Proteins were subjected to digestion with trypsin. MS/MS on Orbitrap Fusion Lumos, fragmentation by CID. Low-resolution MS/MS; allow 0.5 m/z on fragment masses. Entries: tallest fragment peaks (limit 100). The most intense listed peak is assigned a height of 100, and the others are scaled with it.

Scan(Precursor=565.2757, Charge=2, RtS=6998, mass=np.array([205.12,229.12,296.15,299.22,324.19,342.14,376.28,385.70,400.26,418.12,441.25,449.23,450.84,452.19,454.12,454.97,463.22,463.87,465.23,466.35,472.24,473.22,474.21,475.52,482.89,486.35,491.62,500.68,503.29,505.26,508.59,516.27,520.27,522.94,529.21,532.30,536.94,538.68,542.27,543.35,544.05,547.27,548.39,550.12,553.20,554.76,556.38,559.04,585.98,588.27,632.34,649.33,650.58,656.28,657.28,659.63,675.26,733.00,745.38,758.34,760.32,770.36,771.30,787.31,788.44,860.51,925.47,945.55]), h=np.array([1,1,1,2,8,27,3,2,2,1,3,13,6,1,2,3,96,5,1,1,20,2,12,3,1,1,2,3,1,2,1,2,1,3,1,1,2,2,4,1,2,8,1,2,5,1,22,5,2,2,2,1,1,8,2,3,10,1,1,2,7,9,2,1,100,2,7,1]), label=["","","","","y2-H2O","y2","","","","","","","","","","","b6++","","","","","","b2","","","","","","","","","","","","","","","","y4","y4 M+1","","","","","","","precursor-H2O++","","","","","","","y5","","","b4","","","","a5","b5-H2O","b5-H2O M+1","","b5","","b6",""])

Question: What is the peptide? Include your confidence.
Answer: (tmt)-EDNSIHW
Confidence: firm, 99%

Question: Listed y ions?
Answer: y2, y4 and y5.

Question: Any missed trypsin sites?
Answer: None were missed.

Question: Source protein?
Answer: Alpha-1-inhibitor 3 (A1i3, P14046), residues 1180 to 1186; the same sequence is also encoded elsewhere (other genes: 4).